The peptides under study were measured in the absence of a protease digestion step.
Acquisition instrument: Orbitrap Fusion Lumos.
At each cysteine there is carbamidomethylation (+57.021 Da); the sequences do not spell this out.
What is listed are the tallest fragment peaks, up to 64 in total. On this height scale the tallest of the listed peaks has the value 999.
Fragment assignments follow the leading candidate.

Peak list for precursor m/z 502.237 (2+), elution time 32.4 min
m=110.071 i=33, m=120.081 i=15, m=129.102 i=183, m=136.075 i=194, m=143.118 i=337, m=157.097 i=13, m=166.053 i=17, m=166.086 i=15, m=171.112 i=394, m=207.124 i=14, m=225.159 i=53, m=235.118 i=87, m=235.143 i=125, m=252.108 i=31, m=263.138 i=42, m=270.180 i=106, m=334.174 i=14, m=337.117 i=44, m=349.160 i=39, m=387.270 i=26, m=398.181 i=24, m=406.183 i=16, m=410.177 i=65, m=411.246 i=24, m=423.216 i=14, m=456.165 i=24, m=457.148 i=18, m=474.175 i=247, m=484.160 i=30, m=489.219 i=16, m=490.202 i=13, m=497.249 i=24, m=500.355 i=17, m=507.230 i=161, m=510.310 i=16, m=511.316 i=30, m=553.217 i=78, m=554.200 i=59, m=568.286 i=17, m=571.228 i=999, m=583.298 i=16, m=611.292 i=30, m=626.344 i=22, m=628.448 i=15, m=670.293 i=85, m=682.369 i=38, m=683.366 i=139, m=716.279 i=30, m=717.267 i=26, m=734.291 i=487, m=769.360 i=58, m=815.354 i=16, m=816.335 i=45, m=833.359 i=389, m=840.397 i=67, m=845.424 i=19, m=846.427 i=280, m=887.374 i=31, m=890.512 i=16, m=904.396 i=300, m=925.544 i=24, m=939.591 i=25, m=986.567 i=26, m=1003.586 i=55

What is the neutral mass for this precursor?
The value is 1002.459 Da, the product of (m/z − 1.00728) and 2.

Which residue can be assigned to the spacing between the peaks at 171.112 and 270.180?
The distance between the peaks is 99.068, which fits the residue mass of valine (V), 99.068.

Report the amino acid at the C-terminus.
Methionine [M].

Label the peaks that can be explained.
166.053 -> y1, 337.117 -> y3, 474.175 -> y4, 571.228 -> y5, 734.291 -> y6, 833.359 -> y7, 904.396 -> y8, 171.112 -> b2, 270.180 -> b3, 410.177 -> y4-CH4SO, 456.165 -> y4-H2O, 457.148 -> y4-NH3, 507.230 -> y5-CH4SO, 554.200 -> y5-NH3, 670.293 -> y6-CH4SO, 717.267 -> y6-NH3, 769.360 -> y7-CH4SO, 816.335 -> y7-NH3, 840.397 -> y8-CH4SO, 887.374 -> y8-NH3, 143.118 -> a2, 207.124 -> internal PH-CO, 235.118 -> internal PH, 235.143 -> internal VY-CO, 252.108 -> internal HN, 263.138 -> internal VY, 334.174 -> internal AVY, 349.160 -> internal PHN, 398.181 -> internal YPH, 406.183 -> internal PHNG, 497.249 -> internal VYPH, 110.071 -> immonium H, 136.075 -> immonium Y

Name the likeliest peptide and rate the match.
VAVYPHNGM(+15.99)
Chance of being right: 99%
Not ruled out: none close

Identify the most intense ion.
The peak at m/z 571.228 is the ion y5, which here means the last 5 residues (PHNGM), charge 1+.

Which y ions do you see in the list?
y1, y3, y4, y5, y6, y7 and y8.

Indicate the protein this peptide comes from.
Sodium/potassium-transporting ATPase subunit beta-3 (ATP1B3, P54709, Homo sapiens), residues 201 to 209.